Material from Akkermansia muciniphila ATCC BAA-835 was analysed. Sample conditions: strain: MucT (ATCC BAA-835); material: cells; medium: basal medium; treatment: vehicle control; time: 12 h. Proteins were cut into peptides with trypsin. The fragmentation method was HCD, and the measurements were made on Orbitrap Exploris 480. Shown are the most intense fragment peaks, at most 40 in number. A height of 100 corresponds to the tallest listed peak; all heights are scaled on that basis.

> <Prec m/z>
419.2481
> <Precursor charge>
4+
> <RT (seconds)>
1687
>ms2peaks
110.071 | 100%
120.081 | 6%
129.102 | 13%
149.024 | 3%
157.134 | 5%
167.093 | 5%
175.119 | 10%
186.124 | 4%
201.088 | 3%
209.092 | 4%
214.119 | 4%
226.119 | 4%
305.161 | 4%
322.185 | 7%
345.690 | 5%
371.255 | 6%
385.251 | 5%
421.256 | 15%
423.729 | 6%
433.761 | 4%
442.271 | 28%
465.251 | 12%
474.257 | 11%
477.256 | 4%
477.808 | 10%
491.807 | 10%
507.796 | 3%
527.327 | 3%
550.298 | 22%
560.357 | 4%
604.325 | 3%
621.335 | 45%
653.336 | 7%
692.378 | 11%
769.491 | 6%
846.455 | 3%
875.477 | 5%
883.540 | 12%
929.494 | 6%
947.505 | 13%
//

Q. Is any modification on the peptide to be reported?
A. No modification to report.

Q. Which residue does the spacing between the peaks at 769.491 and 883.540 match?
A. Measured gap 114.049 versus residue mass 114.043: a match to asparagine (N).

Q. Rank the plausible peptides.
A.
1. KKGVLSGVNVAAEVFR 99%

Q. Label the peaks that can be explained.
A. {"175.119": "y1", "322.185": "y2", "421.256": "y3", "550.298": "y4", "621.335": "y5", "692.378": "y6", "129.102": "b2++", "769.491": "b8", "385.251": "b8++", "883.540": "b9", "442.271": "b9++", "491.807": "b10++", "527.327": "b11++", "305.161": "y2-NH3", "433.761": "b9-NH3++", "186.124": "int KG", "201.088": "int AE", "214.119": "int VN", "120.081": "Imm-F"}

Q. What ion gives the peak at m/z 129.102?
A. The peak at m/z 129.102 is b2++: the first 2 residues (KK), charge 2+.